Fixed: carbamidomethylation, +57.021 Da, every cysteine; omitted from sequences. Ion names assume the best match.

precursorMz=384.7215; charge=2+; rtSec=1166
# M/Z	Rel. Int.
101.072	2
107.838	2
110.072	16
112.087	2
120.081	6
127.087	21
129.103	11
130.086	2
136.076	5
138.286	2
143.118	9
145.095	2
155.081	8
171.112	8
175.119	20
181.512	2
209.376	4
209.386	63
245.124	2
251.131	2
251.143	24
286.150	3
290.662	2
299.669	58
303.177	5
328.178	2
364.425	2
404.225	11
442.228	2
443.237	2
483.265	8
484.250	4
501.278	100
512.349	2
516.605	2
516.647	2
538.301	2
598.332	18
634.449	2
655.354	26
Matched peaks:
m/z 101.072: immonium Q
m/z 112.087: immonium R-NH3
m/z 127.087: internal-GP-CO
m/z 143.118: a2
m/z 155.081: internal-GP
m/z 171.112: b2
m/z 175.119: y1
m/z 251.143: y4++
m/z 286.150: y2-NH3
m/z 290.662: y5-H2O++
m/z 299.669: y5++
m/z 303.177: y2
m/z 328.178: y6++
m/z 404.225: y3
m/z 483.265: y4-H2O
m/z 484.250: y4-NH3
m/z 501.278: y4
m/z 598.332: y5
m/z 655.354: y6
Rank 1: LGPPTQR
Estimated confidence: very high, 99%
Also possible: none
Chemical formula: C33H57N11O10; Precursor error: -0.7 ppm; Matched intensity: 71%; Cleavages seen: 6 of 6; Precursor neutral mass: 767.428 Da

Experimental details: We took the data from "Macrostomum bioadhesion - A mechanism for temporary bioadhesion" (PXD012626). The sample is from Macrostomum lignano. Sample conditions: strain: DV1. Enzyme: trypsin. Setup: Q Exactive, HCD.